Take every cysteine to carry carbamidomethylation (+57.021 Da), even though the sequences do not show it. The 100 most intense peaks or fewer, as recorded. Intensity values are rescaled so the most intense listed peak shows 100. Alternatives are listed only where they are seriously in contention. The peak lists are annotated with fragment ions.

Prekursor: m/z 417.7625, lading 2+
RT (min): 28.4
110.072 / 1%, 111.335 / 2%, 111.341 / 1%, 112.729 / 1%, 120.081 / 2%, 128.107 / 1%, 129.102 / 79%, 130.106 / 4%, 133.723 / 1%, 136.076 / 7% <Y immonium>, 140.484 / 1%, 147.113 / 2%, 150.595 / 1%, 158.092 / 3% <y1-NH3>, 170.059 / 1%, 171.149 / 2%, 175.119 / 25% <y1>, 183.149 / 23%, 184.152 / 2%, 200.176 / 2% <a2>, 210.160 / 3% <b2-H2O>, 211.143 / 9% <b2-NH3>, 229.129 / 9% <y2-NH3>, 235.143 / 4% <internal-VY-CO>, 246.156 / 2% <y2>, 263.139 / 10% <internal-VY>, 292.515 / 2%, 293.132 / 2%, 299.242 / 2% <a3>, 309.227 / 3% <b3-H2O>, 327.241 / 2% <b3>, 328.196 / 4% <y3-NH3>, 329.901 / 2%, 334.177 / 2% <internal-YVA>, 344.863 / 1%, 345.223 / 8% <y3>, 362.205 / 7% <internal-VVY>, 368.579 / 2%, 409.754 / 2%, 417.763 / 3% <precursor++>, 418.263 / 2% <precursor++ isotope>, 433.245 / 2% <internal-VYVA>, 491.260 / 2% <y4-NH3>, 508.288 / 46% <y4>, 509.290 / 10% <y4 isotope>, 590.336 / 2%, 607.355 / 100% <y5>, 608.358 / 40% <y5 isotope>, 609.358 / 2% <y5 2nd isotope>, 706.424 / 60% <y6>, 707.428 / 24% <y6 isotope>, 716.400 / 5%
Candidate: KVVYVAR - 99%
Mods: none | Monoisotopic mass: 833.5123 Da | Precursor error: -2.2 ppm | Residues the ladder does not order: none

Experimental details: Origin (species): Homo sapiens. Which fragmentation method? HCD.